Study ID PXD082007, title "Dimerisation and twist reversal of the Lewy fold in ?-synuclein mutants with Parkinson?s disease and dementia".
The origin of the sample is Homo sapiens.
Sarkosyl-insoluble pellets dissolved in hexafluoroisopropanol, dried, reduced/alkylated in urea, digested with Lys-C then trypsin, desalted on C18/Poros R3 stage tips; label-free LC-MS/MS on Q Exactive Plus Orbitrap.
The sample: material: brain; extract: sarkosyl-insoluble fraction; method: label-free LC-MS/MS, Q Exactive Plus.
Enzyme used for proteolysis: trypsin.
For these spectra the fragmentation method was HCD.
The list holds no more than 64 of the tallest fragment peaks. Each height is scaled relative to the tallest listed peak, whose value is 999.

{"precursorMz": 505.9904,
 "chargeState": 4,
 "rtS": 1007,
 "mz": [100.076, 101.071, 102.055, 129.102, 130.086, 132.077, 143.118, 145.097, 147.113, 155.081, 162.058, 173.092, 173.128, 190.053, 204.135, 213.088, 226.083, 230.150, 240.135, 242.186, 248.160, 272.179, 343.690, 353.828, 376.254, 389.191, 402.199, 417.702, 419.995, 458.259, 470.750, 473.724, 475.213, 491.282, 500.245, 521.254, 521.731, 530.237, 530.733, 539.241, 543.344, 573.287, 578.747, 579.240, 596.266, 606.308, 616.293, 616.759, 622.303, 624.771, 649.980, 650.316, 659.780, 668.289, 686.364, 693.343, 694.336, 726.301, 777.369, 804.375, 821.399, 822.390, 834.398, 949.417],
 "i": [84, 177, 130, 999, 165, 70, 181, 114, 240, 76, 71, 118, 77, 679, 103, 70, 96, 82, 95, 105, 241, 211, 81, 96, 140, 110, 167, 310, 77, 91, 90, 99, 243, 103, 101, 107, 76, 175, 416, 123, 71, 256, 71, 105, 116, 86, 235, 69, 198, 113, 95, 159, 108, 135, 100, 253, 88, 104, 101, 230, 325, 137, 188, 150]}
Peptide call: LKESLDSGNQN[+0.9840]GGNDDKTK
Confidence: 99%
Modifications: deamidation on N11; Molecular formula: C80H133N25O36; Precursor error: -1.0 ppm; Matched intensity: 49%; Backbone bonds with an ion: 14 of 18; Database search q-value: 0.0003; Species: Homo sapiens; Precursor neutral mass: 2019.932 Da; Order not fixed by the main ion series: L1-K2, E3-S4, L5-D6, G13-N14
Marked peaks: 147.113 is y1, 248.160 is y2, 376.254 is y3, 491.282 is y4, 606.308 is y5, 777.369 is y7, 389.191 is y7++, 834.398 is y8, 417.702 is y8++, 949.417 is y9, 475.213 is y9++, 539.241 is y10++, 596.266 is y11++, 624.771 is y12++, 668.289 is y13++, 242.186 is b2, 458.259 is b4, 686.364 is b6, 343.690 is b6++, 129.102 is y1-H2O, 130.086 is y1-NH3, 230.150 is y2-H2O, 530.237 is y10-H2O++, 530.733 is y10-NH3++, 659.780 is y13-NH3++, 101.071 is immonium Q, 102.055 is immonium E